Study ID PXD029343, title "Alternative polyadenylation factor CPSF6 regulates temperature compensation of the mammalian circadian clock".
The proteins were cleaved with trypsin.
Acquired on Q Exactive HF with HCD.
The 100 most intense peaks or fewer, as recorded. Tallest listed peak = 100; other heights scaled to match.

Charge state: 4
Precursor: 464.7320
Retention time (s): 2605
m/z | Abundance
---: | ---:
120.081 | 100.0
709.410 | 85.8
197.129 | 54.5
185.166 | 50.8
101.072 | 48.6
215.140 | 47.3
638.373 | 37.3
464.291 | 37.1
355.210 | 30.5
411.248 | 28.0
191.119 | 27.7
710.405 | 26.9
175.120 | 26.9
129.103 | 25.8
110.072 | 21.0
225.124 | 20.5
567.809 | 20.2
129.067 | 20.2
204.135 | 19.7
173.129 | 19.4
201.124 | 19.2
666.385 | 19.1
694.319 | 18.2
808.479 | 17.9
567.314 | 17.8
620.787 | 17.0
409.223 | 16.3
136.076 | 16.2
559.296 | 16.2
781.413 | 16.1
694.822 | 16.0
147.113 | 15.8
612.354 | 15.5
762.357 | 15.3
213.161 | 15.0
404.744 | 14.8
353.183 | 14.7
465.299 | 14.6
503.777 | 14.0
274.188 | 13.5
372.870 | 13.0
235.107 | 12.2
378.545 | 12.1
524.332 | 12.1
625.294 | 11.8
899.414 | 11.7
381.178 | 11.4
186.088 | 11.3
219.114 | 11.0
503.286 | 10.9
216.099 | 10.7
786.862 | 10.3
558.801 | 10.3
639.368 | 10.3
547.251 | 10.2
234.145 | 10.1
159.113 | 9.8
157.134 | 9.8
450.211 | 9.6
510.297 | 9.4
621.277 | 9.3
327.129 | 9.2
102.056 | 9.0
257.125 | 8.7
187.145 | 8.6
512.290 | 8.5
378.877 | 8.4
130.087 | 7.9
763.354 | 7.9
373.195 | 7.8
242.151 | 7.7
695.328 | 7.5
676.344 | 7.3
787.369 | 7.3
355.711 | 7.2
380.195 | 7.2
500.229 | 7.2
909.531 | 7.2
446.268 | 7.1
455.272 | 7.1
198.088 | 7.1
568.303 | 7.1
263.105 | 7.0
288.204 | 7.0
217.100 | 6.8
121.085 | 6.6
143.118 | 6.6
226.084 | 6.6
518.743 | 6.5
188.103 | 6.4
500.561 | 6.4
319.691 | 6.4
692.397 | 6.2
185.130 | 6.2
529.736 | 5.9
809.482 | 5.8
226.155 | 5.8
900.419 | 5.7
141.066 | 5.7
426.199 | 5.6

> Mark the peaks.
* 175.120 = y1
* 409.223 = y3
* 625.294 = y5
* 762.357 = y6
* 899.414 = y7
* 450.211 = y7^2
* 518.743 = y8^2
* 547.251 = y9^2
* 620.787 = y10^2
* 694.319 = y11^2
* 786.862 = y13^2
* 213.161 = b2
* 185.166 = a2
* 242.151 = internal-IAG
* 257.125 = internal-AGQ
* 101.072 = Imm-Q
* 110.072 = Imm-H
* 120.081 = Imm-F
* 121.085 = Imm-F+i
* 694.822 = y11^2+i
* 695.328 = y11^2+2i
* 763.354 = y6+i
* 787.369 = y13^2+i
* 900.419 = y7+i

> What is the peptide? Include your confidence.
- VIAGQFFGHHHTDSFR - 99%
Probable second peptide in the scan: ELQNTVANLHVR [z=3] - y2 274.188, y3 411.248, y4 524.332, y5 638.373, y6 709.410, y7 808.479, y8 909.531